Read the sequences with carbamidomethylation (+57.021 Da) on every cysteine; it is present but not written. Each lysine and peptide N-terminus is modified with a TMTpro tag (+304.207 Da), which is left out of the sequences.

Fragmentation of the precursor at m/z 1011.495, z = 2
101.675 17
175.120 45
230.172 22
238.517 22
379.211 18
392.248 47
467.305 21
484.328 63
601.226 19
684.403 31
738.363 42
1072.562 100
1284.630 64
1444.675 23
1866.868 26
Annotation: y1 (175.120) | y4 (484.328) | y6 (684.403) | y9 (1072.562) | y11 (1284.630) | y12 (1444.675) | b1 (392.248) | b3 (738.363) | y4-NH3 (467.305)
Rank 1: SWCPDCVEAEPVIR [confident, 99%]
Monoisotopic mass: 2020.9671 Da
Matched intensity: 78%
Bond coverage: 7 of 13
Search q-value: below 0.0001
Source protein: Thioredoxin domain-containing protein 17 (Txndc17, Q9CQM5)
Protein's organism: Mus musculus
Order not shown by the fragments: P4-D5, C6-E8, A9-E10, P11-I13

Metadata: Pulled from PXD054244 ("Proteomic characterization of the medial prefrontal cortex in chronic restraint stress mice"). Sample species: Mus musculus. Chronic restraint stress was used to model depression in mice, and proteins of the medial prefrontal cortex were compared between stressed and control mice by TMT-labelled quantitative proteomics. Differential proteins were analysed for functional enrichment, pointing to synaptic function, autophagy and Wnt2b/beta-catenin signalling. Conditions of this sample: material: medial prefrontal cortex. The sample was digested using trypsin. Recorded on Orbitrap Fusion Lumos.